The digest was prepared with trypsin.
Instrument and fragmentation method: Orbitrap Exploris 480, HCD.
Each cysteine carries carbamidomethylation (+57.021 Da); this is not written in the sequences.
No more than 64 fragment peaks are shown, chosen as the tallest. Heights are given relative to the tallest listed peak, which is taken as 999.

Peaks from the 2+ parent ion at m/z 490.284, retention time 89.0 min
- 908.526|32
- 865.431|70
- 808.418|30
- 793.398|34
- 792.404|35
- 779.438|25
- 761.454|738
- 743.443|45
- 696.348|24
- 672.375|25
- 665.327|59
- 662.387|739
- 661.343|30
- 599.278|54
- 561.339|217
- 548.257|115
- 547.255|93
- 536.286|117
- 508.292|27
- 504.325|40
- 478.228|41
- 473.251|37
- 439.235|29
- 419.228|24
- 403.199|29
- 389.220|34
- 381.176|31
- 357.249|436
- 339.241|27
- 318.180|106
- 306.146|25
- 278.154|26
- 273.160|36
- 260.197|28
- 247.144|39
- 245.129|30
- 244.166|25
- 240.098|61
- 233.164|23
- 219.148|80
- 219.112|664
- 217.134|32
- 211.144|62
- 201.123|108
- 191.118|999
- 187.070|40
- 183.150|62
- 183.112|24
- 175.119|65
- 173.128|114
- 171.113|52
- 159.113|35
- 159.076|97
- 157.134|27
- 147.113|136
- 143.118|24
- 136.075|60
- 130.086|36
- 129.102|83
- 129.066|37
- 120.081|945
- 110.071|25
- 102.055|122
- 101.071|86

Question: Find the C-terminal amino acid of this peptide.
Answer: Lysine, symbol K.

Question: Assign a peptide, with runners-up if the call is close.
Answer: AFVTGFPIK [99%]

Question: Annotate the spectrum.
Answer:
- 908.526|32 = y8
- 865.431|70 = unassigned
- 808.418|30 = unassigned
- 793.398|34 = unassigned
- 792.404|35 = unassigned
- 779.438|25 = unassigned
- 761.454|738 = y7
- 743.443|45 = y7-H2O
- 696.348|24 = unassigned
- 672.375|25 = unassigned
- 665.327|59 = unassigned
- 662.387|739 = y6
- 661.343|30 = unassigned
- 599.278|54 = unassigned
- 561.339|217 = y5
- 548.257|115 = unassigned
- 547.255|93 = unassigned
- 536.286|117 = unassigned
- 508.292|27 = unassigned
- 504.325|40 = unassigned
- 478.228|41 = unassigned
- 473.251|37 = unassigned
- 439.235|29 = unassigned
- 419.228|24 = b4
- 403.199|29 = TGFP internal
- 389.220|34 = unassigned
- 381.176|31 = unassigned
- 357.249|436 = y3
- 339.241|27 = y3-H2O
- 318.180|106 = b3
- 306.146|25 = TGF internal
- 278.154|26 = unassigned
- 273.160|36 = unassigned
- 260.197|28 = y2
- 247.144|39 = FV internal
- 245.129|30 = FP internal
- 244.166|25 = unassigned
- 240.098|61 = unassigned
- 233.164|23 = unassigned
- 219.148|80 = FV-CO internal
- 219.112|664 = b2
- 217.134|32 = FP-CO internal
- 211.144|62 = PI internal
- 201.123|108 = VT internal
- 191.118|999 = a2
- 187.070|40 = unassigned
- 183.150|62 = PI-CO internal
- 183.112|24 = VT-H2O internal
- 175.119|65 = unassigned
- 173.128|114 = VT-CO internal
- 171.113|52 = unassigned
- 159.113|35 = unassigned
- 159.076|97 = TG internal
- 157.134|27 = unassigned
- 147.113|136 = y1
- 143.118|24 = unassigned
- 136.075|60 = unassigned
- 130.086|36 = y1-NH3
- 129.102|83 = y1-H2O
- 129.066|37 = unassigned
- 120.081|945 = imm. F
- 110.071|25 = unassigned
- 102.055|122 = unassigned
- 101.071|86 = unassigned

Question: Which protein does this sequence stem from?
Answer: Shikimate dehydrogenase (NADP(+)) (aroE, Q1MNF4, Rhizobium johnstonii), residues 12 to 20; the same sequence is also encoded elsewhere (other genes: 2).

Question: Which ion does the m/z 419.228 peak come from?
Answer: The identity of the m/z 419.228 peak is b4: the first 4 residues (AFVT), charge 1+.